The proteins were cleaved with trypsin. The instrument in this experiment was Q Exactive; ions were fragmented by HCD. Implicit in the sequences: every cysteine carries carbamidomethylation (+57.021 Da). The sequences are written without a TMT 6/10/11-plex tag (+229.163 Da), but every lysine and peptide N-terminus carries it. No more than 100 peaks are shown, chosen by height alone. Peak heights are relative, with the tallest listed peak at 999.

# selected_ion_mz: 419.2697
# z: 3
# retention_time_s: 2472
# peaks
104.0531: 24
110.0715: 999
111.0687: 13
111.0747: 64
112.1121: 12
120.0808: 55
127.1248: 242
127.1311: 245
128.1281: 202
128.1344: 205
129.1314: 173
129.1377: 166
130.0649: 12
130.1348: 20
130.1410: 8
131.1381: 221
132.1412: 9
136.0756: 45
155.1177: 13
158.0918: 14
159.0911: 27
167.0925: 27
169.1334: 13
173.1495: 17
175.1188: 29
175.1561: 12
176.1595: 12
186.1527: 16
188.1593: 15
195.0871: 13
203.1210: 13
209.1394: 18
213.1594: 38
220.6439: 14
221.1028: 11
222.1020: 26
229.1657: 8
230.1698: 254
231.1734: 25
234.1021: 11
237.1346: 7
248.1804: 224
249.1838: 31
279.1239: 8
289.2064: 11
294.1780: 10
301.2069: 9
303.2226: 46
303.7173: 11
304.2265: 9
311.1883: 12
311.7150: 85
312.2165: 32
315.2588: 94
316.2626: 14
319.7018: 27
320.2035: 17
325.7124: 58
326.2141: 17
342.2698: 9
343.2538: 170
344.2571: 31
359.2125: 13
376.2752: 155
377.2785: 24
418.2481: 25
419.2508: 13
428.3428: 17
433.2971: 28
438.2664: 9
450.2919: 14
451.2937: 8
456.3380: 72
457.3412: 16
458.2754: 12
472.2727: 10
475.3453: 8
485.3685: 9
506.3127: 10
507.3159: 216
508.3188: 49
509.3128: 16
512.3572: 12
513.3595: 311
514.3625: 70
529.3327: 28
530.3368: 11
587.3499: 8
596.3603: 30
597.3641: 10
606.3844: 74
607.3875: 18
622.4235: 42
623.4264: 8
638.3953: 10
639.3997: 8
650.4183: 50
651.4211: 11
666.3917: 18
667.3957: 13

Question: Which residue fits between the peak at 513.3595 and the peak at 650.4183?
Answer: The difference is 137.0588, which corresponds to histidine (H), residue mass 137.0589.

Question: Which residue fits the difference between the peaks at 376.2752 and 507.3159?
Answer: Observed difference: 131.0407. Matching residue: methionine (M). Residue mass: 131.0405.

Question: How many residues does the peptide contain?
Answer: Residue count: 7.

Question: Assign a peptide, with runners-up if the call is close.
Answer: LIGHVMK - 99%

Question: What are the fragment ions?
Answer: immonium M = 104.0531 | immonium H = 110.0715 | immonium H iso1 = 111.0747 | reporter = 127.1248 | reporter = 127.1311 | reporter = 128.1281 | reporter = 128.1344 | reporter = 129.1314 | reporter = 129.1377 | reporter = 130.1348 | reporter = 130.1410 | reporter = 131.1381 | reporter iso1 = 132.1412 | int GH-28 = 167.0925 | int GH = 195.0871 | int HV-28 = 209.1394 | cleaved tag = 230.1698 | cleaved tag iso1 = 231.1734 | int HV = 237.1346 | a1 = 315.2588 | a1 iso1 = 316.2626 | b4(2+) = 325.7124 | b4(2+) iso1 = 326.2141 | b1 = 343.2538 | b1 iso1 = 344.2571 | y1 = 376.2752 | y1 iso1 = 377.2785 | a2 = 428.3428 | b2 = 456.3380 | b2 iso1 = 457.3412 | a3 = 485.3685 | y2 = 507.3159 | y2 iso1 = 508.3188 | b3 = 513.3595 | b3 iso1 = 514.3625 | y3 = 606.3844 | y3 iso1 = 607.3875 | a4 = 622.4235 | a4 iso1 = 623.4264 | b4 = 650.4183 | b4 iso1 = 651.4211